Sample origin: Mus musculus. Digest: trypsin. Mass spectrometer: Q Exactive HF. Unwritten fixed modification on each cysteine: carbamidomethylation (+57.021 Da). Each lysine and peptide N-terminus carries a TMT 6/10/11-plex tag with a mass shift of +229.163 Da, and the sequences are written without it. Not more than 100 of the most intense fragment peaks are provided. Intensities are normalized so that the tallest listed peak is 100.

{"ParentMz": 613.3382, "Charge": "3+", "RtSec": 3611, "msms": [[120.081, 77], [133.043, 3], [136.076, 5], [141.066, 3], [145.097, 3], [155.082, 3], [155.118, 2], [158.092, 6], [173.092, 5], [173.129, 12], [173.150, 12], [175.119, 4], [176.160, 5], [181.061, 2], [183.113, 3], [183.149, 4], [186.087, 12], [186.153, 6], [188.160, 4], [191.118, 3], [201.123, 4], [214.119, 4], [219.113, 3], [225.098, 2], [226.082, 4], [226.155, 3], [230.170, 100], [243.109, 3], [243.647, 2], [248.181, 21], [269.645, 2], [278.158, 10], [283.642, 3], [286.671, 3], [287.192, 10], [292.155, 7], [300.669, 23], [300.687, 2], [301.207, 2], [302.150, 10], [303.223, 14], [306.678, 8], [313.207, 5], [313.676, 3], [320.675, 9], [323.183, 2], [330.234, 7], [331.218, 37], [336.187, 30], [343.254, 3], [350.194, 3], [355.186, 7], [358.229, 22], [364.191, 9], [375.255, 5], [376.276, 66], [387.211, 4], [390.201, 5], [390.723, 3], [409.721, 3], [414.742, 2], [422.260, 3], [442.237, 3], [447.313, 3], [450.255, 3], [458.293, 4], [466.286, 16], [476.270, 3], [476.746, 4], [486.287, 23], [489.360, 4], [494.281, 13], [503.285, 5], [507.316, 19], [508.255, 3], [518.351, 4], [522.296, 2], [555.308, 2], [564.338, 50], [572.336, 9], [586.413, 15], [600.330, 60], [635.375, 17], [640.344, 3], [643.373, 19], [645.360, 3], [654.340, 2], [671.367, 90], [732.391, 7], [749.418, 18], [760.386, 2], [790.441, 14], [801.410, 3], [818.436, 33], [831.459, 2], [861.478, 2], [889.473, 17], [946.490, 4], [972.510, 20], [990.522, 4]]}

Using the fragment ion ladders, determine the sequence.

In neutral form, the 3+ precursor at m/z 613.3382 has a mass of 1836.993 Da.

The y series goes from the C-terminus, and its starting value is water plus a proton (19.018):
y1 376.276: +357.258 = K(+229.16)
y2 507.316: +131.040 = M
y3 564.338: +57.022 = G
y4 635.375: +71.037 = A
y5 749.418: +114.043 = N
Step from the final y ion to the whole peptide (MH+): 1088.58 = unidentified residues

We read the b series from the N-terminus, starting from a proton (1.007):
b1 358.229: +357.222 = Q with the terminal +229.16
b2 486.287: +128.058 = Q
b3 600.330: +114.043 = N
b4 671.367: +71.037 = A
b5 818.436: +147.069 = F
b6 889.473: +71.037 = A
b7 990.522: +101.049 = T

Joining the ladders at b 990.522 and y 749.418: 99.07 = V

Answer: the peptide is QQNAFATVNAGMK, with calculated mass 1836.992 Da.

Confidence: very high
Labelled peaks:
mz,ion
120.081,imm. F
145.097,int. AT-CO
155.082,int. AT-H2O
158.092,int. NA-CO
173.092,int. AT
173.129,int. TV-CO
183.113,int. TV-H2O
186.087,int. NA
191.118,int. AF-CO
201.123,int. TV
214.119,int. VN
219.113,int. AF
230.170,cleaved tag
243.109,int. QN
330.234,a1
358.229,b1
376.276,y1
458.293,a2
486.287,b2
507.316,y2
564.338,y3
572.336,a3
600.330,b3
635.375,y4
643.373,a4
654.340,b4-NH3
671.367,b4
732.391,y5-NH3
749.418,y5
790.441,a5
801.410,b5-NH3
818.436,b5
831.459,y6-NH3
861.478,a6
889.473,b6
972.510,b7-H2O
990.522,b7